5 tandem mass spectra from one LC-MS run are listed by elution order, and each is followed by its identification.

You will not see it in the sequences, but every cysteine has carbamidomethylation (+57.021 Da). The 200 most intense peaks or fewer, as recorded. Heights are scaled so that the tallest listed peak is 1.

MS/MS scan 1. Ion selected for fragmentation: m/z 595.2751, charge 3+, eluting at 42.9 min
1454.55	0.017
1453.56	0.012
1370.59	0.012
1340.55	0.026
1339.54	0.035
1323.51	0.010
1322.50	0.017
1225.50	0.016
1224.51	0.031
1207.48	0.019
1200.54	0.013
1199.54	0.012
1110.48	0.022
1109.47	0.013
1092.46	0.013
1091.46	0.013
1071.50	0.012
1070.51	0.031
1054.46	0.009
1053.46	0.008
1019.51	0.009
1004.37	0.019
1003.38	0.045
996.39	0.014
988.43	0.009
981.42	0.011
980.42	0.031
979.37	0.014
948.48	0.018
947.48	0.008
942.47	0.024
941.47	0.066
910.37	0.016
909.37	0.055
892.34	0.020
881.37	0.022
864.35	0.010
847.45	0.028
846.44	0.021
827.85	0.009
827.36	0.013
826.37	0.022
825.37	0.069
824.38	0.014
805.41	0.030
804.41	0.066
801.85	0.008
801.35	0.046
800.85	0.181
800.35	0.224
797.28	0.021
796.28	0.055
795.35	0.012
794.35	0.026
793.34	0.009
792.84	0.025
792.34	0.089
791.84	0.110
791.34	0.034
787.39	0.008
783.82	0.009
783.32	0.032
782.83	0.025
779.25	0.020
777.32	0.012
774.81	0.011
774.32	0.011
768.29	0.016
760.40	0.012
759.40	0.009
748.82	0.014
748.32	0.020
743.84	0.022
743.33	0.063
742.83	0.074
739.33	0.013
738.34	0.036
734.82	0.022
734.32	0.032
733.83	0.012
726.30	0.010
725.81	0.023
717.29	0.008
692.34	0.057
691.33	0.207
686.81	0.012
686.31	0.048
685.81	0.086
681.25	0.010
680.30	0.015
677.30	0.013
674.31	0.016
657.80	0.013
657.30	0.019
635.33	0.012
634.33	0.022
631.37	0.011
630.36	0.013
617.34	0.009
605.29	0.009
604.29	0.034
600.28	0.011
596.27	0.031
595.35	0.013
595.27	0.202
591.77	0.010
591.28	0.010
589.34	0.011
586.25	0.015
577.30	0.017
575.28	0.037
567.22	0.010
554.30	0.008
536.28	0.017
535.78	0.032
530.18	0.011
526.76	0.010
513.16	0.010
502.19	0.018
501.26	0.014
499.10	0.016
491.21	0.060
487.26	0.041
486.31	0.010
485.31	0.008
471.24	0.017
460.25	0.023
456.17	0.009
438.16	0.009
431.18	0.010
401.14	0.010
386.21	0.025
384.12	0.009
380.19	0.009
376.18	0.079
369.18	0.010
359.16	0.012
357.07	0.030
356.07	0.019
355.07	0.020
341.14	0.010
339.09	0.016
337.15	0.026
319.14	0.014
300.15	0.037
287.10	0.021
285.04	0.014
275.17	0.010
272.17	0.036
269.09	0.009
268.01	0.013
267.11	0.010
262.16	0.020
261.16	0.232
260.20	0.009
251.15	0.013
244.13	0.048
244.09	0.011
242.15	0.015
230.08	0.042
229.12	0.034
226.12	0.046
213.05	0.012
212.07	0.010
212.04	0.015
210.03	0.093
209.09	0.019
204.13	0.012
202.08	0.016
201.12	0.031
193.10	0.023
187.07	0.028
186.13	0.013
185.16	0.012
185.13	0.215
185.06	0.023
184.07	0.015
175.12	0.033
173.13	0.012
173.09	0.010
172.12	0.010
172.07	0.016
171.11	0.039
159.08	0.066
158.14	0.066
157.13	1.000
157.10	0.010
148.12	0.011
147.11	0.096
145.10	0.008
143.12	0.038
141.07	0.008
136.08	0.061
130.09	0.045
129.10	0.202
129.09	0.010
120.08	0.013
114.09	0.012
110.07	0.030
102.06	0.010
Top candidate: AIDNGNEEHISLDDNK [confident, 99%]
Explained intensity: 58% | Bonds covered: 13 of 15
Fragment annotation: 147.11 -> y1+; 261.16 -> y2+; 376.18 -> y3+; 491.21 -> y4+; 604.29 -> y5+; 804.41 -> y7+; 941.47 -> y8+; 471.24 -> y8++; 1070.51 -> y9+; 600.28 -> y10++; 657.30 -> y11++; 685.81 -> y12++; 742.83 -> y13++; 800.35 -> y14++; 185.13 -> b2+; 300.15 -> b3+; 129.10 -> y1-H2O+; 130.09 -> y1-NH3+; 244.13 -> y2-NH3+; 359.16 -> y3-NH3+; 787.39 -> y7-NH3+; 526.76 -> y9-H2O++; 591.28 -> y10-H2O++; 677.30 -> y12-NH3++; 733.83 -> y13-H2O++; 734.32 -> y13-NH3++; 791.34 -> y14-H2O++; 791.84 -> y14-NH3++; 157.13 -> a2+; 595.27 -> precursor+++; 172.07 -> int. NG; 173.13 -> int. IS-CO; 201.12 -> int. IS; 202.08 -> int. DN-CO; 229.12 -> int. ID; 230.08 -> int. DN; 244.09 -> int. NE; 251.15 -> int. HI; 267.11 -> int. EH; 287.10 -> int. DNG; 380.19 -> int. EHI; 401.14 -> int. DNGN; 431.18 -> int. SLDD; 102.06 -> imm. E; 110.07 -> imm. H; 148.12 -> y1+ M+1; 158.14 -> a2+ M+1; 186.13 -> b2+ M+1; 262.16 -> y2+ M+1; 591.77 -> y10-H2O++ M+1; 657.80 -> y11++ M+1; 686.31 -> y12++ M+1; 743.33 -> y13++ M+1; 743.84 -> y13++ M+2; 792.34 -> y14-NH3++ M+1; 792.84 -> y14-NH3++ M+2; 793.34 -> y14-NH3++ M+3; 800.85 -> y14++ M+1; 801.35 -> y14++ M+2; 801.85 -> y14++ M+3; 805.41 -> y7+ M+1; 942.47 -> y8+ M+1

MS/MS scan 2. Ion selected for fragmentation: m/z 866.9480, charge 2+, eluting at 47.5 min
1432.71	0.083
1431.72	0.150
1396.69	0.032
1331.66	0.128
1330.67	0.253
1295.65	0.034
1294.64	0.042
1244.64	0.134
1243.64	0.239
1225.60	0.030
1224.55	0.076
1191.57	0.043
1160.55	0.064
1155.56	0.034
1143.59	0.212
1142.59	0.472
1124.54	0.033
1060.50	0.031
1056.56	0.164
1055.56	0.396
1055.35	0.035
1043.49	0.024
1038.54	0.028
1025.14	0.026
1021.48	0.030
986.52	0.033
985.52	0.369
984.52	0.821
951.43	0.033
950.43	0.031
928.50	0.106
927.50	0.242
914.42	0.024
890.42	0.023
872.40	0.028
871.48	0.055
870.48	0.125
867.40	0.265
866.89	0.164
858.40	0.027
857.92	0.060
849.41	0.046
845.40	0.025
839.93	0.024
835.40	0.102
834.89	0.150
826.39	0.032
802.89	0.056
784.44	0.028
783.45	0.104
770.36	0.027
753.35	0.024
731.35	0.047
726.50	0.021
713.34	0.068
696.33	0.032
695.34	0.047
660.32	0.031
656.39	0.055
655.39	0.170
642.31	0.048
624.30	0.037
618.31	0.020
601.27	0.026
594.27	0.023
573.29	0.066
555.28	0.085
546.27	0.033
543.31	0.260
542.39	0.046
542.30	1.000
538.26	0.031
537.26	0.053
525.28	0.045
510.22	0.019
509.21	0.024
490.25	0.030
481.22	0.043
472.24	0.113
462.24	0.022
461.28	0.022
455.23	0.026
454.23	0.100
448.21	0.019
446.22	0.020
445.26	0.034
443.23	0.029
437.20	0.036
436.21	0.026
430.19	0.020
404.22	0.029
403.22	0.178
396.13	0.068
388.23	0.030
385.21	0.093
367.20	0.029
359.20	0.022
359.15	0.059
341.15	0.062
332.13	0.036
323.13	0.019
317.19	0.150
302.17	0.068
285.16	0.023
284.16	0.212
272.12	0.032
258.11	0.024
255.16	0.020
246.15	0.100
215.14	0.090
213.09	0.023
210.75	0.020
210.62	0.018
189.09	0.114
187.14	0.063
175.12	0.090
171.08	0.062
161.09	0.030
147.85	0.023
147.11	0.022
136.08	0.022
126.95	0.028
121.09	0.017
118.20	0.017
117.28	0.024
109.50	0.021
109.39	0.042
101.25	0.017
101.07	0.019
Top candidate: STITSTSAGGSQLPGAAAR [confident, 99%]
Explained intensity: 68% | Bonds covered: 17 of 18
Fragment annotation: 175.12 -> y1+; 246.15 -> y2+; 317.19 -> y3+; 388.23 -> y4+; 445.26 -> y5+; 542.30 -> y6+; 655.39 -> y7+; 783.45 -> y8+; 870.48 -> y9+; 927.50 -> y10+; 984.52 -> y11+; 1055.56 -> y12+; 1142.59 -> y13+; 1243.64 -> y14+; 1330.67 -> y15+; 1431.72 -> y16+; 189.09 -> b2+; 302.17 -> b3+; 403.22 -> b4+; 490.25 -> b5+; 950.43 -> b11+; 1191.57 -> b13+; 525.28 -> y6-NH3+; 1038.54 -> y12-NH3+; 171.08 -> b2-H2O+; 284.16 -> b3-H2O+; 385.21 -> b4-H2O+; 472.24 -> b5-H2O+; 573.29 -> b6-H2O+; 660.32 -> b7-H2O+; 731.35 -> b8-H2O+; 845.40 -> b10-H2O+; 1060.50 -> b12-H2O+; 161.09 -> a2+; 187.14 -> int. TI-CO; 215.14 -> int. TI; 101.07 -> imm. Q; 285.16 -> b3-H2O+ M+1; 404.22 -> b4+ M+1; 543.31 -> y6+ M+1; 656.39 -> y7+ M+1; 871.48 -> y9+ M+1; 928.50 -> y10+ M+1; 951.43 -> b11+ M+1; 985.52 -> y11+ M+1; 986.52 -> y11+ M+2; 1056.56 -> y12+ M+1; 1143.59 -> y13+ M+1; 1244.64 -> y14+ M+1

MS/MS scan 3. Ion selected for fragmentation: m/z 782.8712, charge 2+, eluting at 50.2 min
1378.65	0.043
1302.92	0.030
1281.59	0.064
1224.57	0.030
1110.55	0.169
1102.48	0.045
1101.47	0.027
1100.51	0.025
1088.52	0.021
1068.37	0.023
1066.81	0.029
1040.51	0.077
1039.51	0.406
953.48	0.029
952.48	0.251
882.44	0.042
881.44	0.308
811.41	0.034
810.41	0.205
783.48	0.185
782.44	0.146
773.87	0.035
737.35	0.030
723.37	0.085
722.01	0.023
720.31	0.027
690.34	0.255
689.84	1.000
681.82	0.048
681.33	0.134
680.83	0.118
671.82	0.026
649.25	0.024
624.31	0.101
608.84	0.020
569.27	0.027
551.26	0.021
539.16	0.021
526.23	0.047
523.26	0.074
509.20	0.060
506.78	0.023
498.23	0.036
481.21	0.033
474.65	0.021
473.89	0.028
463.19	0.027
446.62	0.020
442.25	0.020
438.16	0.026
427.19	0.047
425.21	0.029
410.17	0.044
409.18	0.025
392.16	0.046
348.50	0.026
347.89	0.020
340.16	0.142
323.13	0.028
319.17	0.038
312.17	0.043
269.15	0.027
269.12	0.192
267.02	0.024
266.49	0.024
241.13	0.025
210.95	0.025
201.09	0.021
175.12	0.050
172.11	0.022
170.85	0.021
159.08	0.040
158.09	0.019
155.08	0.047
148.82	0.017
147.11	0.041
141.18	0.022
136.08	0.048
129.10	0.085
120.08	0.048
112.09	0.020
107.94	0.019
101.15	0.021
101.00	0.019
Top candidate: GEPGNASAASVTGFGSR [confident, 99%]
Explained intensity: 70% | Bonds covered: 11 of 16
Fragment annotation: 175.12 -> y1+; 319.17 -> y3+; 523.26 -> y5+; 624.31 -> y6+; 723.37 -> y7+; 810.41 -> y8+; 881.44 -> y9+; 952.48 -> y10+; 1039.51 -> y11+; 1110.55 -> y12+; 1378.65 -> y15+; 689.84 -> y15++; 526.23 -> b6+; 158.09 -> y1-NH3+; 680.83 -> y15-H2O++; 681.33 -> y15-NH3++; 323.13 -> b4-H2O+; 438.16 -> b5-NH3+; 509.20 -> b6-NH3+; 159.08 -> a2+; 498.23 -> a6+; 773.87 -> precursor-H2O++; 155.08 -> int. PG; 269.12 -> int. PGN; 340.16 -> int. PGNA; 427.19 -> int. PGNAS; 112.09 -> imm. R-NH3; 120.08 -> imm. F; 681.82 -> y15-NH3++ M+1; 690.34 -> y15++ M+1; 811.41 -> y8+ M+1; 882.44 -> y9+ M+1; 953.48 -> y10+ M+1

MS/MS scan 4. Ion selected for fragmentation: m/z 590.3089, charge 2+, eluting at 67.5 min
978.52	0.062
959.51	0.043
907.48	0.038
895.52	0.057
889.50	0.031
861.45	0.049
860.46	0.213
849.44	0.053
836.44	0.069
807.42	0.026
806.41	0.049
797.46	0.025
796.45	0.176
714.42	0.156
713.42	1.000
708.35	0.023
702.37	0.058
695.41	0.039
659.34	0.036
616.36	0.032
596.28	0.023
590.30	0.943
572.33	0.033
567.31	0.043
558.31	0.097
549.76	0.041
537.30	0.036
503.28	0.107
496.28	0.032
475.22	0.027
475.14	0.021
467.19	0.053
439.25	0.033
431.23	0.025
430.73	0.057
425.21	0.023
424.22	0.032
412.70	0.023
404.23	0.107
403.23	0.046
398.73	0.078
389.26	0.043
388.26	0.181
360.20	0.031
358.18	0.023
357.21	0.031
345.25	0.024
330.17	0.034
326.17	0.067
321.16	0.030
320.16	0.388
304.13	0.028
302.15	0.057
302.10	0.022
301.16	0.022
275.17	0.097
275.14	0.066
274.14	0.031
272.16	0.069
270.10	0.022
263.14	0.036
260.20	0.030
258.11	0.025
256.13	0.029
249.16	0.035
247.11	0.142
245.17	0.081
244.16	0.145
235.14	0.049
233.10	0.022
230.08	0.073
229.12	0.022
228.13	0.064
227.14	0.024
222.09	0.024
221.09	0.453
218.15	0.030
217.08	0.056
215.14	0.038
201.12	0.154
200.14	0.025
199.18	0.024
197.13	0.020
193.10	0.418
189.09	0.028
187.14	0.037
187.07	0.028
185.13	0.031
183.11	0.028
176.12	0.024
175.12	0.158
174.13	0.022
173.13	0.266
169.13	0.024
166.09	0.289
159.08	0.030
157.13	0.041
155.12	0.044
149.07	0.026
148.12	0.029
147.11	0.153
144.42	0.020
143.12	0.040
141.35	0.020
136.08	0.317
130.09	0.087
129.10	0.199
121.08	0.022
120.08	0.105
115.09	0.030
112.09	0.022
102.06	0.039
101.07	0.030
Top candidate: GYVM(+15.99)PLDLGAK [confident, 99%]
Explained intensity: 56% | Bonds covered: 9 of 10
Fragment annotation: 147.11 -> y1+; 218.15 -> y2+; 275.17 -> y3+; 388.26 -> y4+; 503.28 -> y5+; 616.36 -> y6+; 713.42 -> y7+; 357.21 -> y7++; 860.46 -> y8+; 430.73 -> y8++; 959.51 -> y9+; 221.09 -> b2+; 320.16 -> b3+; 467.19 -> b4+; 129.10 -> y1-H2O+; 130.09 -> y1-NH3+; 200.14 -> y2-H2O+; 201.12 -> y2-NH3+; 695.41 -> y7-H2O+; 796.45 -> y8-CH4SO+; 398.73 -> y8-CH4SO++; 895.52 -> y9-CH4SO+; 302.15 -> b3-H2O+; 193.10 -> a2+; 558.31 -> precursor-CH4SO++; 229.12 -> int. LD; 235.14 -> int. YV-CO; 247.11 -> int. VM(+15.99); 263.14 -> int. YV; 326.17 -> int. PLD; 358.18 -> int. M(+15.99)PL; 439.25 -> int. PLDL; 496.28 -> int. PLDLG; 567.31 -> int. PLDLGA; 136.08 -> imm. Y; 148.12 -> y1+ M+1; 222.09 -> b2+ M+1; 321.16 -> b3+ M+1; 431.23 -> y8++ M+1; 714.42 -> y7+ M+1; 797.46 -> y8-CH4SO+ M+1; 861.45 -> y8+ M+1

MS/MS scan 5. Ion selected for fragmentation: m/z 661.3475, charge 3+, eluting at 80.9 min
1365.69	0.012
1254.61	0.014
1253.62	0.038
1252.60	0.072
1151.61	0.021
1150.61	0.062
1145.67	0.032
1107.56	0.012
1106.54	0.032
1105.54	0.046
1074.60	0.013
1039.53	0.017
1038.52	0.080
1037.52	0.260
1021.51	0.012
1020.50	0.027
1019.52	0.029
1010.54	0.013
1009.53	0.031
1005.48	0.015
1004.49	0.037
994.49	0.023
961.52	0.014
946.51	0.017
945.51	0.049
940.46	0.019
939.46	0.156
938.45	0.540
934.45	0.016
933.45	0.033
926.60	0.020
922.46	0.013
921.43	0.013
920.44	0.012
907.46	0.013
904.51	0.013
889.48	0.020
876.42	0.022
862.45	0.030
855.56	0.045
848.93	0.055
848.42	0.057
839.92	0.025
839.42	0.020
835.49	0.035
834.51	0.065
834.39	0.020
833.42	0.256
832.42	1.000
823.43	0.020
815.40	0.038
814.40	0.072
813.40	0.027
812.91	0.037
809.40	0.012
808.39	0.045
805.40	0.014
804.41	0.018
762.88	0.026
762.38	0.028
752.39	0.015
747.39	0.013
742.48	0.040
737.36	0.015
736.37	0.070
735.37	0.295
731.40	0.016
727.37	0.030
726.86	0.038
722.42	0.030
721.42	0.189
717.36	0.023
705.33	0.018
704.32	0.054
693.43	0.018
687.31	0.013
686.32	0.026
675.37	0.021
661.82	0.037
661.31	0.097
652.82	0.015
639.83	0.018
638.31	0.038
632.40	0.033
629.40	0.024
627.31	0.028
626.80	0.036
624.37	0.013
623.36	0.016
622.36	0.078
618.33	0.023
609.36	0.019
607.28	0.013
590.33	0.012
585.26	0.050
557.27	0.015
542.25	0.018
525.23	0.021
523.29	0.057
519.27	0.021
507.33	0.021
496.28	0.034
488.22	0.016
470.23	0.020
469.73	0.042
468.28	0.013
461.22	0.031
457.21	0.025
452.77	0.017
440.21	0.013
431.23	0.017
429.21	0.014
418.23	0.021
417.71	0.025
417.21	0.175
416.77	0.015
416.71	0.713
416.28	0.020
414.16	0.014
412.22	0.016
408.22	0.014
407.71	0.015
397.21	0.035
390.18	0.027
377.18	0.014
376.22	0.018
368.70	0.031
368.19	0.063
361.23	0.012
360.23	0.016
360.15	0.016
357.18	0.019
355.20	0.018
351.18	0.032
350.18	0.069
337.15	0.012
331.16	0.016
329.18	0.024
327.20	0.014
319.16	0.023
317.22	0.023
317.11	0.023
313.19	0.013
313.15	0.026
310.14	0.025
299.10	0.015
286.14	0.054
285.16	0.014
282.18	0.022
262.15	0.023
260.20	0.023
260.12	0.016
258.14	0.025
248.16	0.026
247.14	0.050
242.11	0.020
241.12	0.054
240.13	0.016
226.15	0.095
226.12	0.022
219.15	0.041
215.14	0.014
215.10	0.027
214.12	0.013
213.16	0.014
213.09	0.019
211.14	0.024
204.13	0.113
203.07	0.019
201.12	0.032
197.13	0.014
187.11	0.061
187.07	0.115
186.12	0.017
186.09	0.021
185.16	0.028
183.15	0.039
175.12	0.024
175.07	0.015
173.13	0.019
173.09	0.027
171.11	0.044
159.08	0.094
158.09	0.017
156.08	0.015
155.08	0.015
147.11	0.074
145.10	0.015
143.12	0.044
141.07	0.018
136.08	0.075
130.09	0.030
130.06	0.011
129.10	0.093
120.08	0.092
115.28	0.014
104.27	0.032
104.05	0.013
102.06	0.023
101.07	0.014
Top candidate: DSNPKPLADVLPPDFQTK [confident, 99%]
Explained intensity: 63% | Bonds covered: 15 of 17
Fragment annotation: 147.11 -> y1+; 248.16 -> y2+; 376.22 -> y3+; 523.29 -> y4+; 638.31 -> y5+; 735.37 -> y6+; 368.19 -> y6++; 832.42 -> y7+; 416.71 -> y7++; 945.51 -> y8+; 203.07 -> b2+; 317.11 -> b3+; 414.16 -> b4+; 542.25 -> b5+; 752.39 -> b7+; 823.43 -> b8+; 412.22 -> b8++; 938.45 -> b9+; 469.73 -> b9++; 1037.52 -> b10+; 519.27 -> b10++; 1150.61 -> b11+; 129.10 -> y1-H2O+; 130.09 -> y1-NH3+; 717.36 -> y6-H2O+; 814.40 -> y7-H2O+; 407.71 -> y7-H2O++; 299.10 -> b3-H2O+; 525.23 -> b5-NH3+; 920.44 -> b9-H2O+; 921.43 -> b9-NH3+; 461.22 -> b9-NH3++; 1019.52 -> b10-H2O+; 1020.50 -> b10-NH3+; 175.07 -> a2+; 1009.53 -> a10+; 159.08 -> int. AD-CO; 183.15 -> int. PL-CO; 185.16 -> int. VL-CO; 187.07 -> int. AD; 187.11 -> int. DV-CO; 211.14 -> int. PL; 213.09 -> int. PD; 213.16 -> int. VL; 215.10 -> int. DV; 226.15 -> int. PK; 282.18 -> int. PLA; 286.14 -> int. ADV; 310.14 -> int. PPD; 360.15 -> int. PDF; 377.18 -> int. FQT; 397.21 -> int. PLAD; 457.21 -> int. PPDF; 488.22 -> int. PDFQ; 496.28 -> int. PLADV; 507.33 -> int. PKPLA; 585.26 -> int. PPDFQ; 609.36 -> int. PLADVL; 622.36 -> int. PKPLAD; 686.32 -> int. PPDFQT; 101.07 -> imm. Q; 120.08 -> imm. F; 417.21 -> y7++ M+1; 417.71 -> y7++ M+2; 470.23 -> b9++ M+1; 623.36 -> int. PKPLAD M+1; 687.31 -> int. PPDFQT M+1; 736.37 -> y6+ M+1; 815.40 -> y7-H2O+ M+1; 833.42 -> y7+ M+1; 939.46 -> b9+ M+1; 940.46 -> b9+ M+2; 946.51 -> y8+ M+1; 1010.54 -> a10+ M+1; 1021.51 -> b10-NH3+ M+1; 1038.52 -> b10+ M+1; 1039.53 -> b10+ M+2; 1151.61 -> b11+ M+1

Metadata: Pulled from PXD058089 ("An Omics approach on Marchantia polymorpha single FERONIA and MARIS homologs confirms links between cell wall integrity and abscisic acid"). Source species: Marchantia polymorpha. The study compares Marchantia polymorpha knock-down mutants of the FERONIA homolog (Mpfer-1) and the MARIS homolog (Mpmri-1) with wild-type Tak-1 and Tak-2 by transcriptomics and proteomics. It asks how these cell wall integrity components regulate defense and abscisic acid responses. Conditions of this sample: run type: fraction series; material: thallus with rhizoids; pooled conditions: Tak-1, Tak-2, Mpfer-1, Mpmri-1; extract: strong cation exchange fractionation; fraction: SCX fraction 5. Digestion enzyme: trypsin. Which instrument and fragmentation? Q Exactive Plus and HCD.